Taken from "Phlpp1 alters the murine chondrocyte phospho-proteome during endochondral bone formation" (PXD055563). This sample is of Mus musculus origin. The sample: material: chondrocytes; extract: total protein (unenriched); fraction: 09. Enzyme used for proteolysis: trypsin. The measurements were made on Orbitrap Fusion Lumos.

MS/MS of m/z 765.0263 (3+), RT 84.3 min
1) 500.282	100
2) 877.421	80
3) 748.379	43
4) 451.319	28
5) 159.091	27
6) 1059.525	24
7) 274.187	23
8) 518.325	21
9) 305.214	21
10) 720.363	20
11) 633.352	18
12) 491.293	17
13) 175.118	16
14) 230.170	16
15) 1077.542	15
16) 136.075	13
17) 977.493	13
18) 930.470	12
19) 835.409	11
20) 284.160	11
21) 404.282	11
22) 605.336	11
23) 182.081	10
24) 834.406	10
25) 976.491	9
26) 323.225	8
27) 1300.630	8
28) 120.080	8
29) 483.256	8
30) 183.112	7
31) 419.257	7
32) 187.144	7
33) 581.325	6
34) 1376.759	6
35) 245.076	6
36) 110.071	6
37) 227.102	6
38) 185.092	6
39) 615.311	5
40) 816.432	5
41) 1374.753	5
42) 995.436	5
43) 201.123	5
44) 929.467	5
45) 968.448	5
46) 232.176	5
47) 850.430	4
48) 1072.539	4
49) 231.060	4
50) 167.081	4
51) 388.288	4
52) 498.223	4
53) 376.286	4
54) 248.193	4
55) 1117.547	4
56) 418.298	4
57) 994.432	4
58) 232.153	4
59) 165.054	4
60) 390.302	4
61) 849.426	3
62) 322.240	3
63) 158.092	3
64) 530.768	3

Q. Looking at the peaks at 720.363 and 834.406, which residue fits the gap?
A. The gap comes to 114.043. The residue that fits is asparagine (N), residue mass 114.043.

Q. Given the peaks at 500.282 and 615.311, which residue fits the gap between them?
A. Here the gap is 115.029, a match for aspartate (D) with its residue mass of 115.027.

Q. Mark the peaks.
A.
175.118 y1 +R
274.187 y2 +V
500.282 y4 +PE
615.311 y5 +D
929.467 y8 +NTV
491.293 b1 +[+304.2071]-W
605.336 b2 +N
720.363 b3 +D
834.406 b4 +N
994.432 b5 +C[+57.0215]
158.092 y1-NH3
483.256 y4-NH3
159.091 Imm-W
305.214 whole tag

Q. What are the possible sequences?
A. {"[+304.2071]-WNDNC[+57.0215]PSWNTVDPEVR": "secure, 99%"}

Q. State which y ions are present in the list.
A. y1, y2, y4, y5 and y8.

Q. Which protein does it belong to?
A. Calpain-2 catalytic subunit (Capn2, O08529), residues 297 to 312; number of other genes with the same peptide: 1.